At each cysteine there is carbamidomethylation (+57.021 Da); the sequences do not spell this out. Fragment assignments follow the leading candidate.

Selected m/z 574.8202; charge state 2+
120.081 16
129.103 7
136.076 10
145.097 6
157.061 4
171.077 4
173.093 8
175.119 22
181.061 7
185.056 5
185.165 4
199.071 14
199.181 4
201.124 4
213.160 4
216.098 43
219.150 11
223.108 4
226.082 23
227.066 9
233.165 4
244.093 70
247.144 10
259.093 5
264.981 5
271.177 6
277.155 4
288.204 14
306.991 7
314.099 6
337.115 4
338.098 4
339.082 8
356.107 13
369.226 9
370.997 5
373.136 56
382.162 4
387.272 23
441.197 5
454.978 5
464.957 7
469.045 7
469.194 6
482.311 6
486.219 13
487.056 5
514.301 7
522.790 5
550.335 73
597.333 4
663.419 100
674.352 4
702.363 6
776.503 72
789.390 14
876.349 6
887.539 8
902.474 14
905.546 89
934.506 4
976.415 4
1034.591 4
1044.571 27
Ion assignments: {"y1": 175.119, "y2": 288.204, "y3": 387.272, "y4": 550.335, "y5": 663.419, "y6": 776.503, "y7": 905.546, "y8": 1034.591, "b2": 244.093, "b3": 373.136, "b4": 486.219, "y2-NH3": 271.177, "y7-H2O": 887.539, "b2-H2O": 226.082, "b2-NH3": 227.066, "b3-NH3": 356.107, "b4-NH3": 469.194, "a2": 216.098, "internal VL-CO": 185.165, "internal VL": 213.160, "internal EE": 259.093, "internal LY": 277.155, "imm(Y)": 136.076}
Proposed peptide: NEEILYVLR (99%)
Modified residues: none | Bonds covered: 8 of 8 | Order taken from the database: none

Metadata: Biological source: Homo sapiens. The spectra were recorded with HCD fragmentation.